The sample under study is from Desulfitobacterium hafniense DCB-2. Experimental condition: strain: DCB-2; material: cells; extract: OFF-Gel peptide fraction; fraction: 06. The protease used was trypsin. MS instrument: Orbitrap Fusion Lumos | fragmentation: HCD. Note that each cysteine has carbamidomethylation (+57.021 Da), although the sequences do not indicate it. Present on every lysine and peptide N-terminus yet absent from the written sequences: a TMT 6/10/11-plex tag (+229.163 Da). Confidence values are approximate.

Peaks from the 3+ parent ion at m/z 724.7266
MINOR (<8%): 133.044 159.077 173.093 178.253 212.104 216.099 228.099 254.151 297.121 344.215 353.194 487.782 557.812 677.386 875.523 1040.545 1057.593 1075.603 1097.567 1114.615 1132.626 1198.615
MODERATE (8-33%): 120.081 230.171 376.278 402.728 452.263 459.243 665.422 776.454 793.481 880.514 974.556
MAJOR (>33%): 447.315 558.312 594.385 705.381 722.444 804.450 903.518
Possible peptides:
  NDVFVVATGCSAGAFAK	99%
Mods: only the fixed ones; Elemental formula: C91[13C]8H156N22[15N]2O28S; Matched intensity: 92%; Backbone bonds with an ion: 16 of 16; Residues whose order the peaks leave open: none
Interpreted peaks: 120.081 is F immonium, 133.044 is C(cam) immonium, 159.077 is int(TG), 173.093 is int(AT), 216.099 is int(SAG), 230.171 is intact tag, 344.215 is b1, 376.278 is y1, 447.315 is y2, 459.243 is b2, 558.312 is b3, 594.385 is y3, 665.422 is y4, 677.386 is a4, 705.381 is b4, 722.444 is y5, 776.454 is y6-17, 793.481 is y6, 804.450 is b5, 875.523 is a6, 880.514 is y7, 903.518 is b6, 974.556 is b7, 1040.545 is y8, 1057.593 is b8-18, 1075.603 is b8, 1097.567 is y9, 1114.615 is b9-18, 1132.626 is b9, 1198.615 is y10